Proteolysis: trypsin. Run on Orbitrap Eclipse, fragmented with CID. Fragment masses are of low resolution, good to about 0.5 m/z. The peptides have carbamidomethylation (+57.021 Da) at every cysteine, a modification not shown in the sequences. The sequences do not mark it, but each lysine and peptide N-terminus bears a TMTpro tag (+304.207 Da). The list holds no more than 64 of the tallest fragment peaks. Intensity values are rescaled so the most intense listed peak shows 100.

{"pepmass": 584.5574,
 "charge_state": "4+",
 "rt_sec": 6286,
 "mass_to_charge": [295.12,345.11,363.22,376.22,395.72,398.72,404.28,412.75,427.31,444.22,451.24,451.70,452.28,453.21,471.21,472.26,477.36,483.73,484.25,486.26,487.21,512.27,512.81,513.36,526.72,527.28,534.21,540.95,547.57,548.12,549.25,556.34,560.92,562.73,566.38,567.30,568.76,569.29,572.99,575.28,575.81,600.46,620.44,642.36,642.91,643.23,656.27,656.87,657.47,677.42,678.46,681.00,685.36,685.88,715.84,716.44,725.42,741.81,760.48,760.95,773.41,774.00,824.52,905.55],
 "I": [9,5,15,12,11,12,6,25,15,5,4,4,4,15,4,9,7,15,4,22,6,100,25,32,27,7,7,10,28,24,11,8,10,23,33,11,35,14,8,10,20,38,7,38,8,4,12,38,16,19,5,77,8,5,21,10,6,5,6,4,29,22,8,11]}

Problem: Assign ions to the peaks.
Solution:
427.31  y7 2+
512.27  y9 2+
568.76  y10 2+
642.36  y11 2+
715.84  y12 2+
773.41  y13 2+
376.22  b1
620.44  b3
677.42  b4
905.55  b6
600.46  b8 2+
656.87  b9 2+
685.36  b10 2+
678.46  b4 isotope

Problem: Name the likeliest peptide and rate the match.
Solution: APFGLDFFLGLPEEHEGR, probability 99%

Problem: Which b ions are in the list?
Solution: b1, b3, b4, b6, b8, b9 and b10.

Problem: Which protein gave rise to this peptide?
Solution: Putative esterase (KY5_2483, A0A291Q6Z8), residues 185 to 202.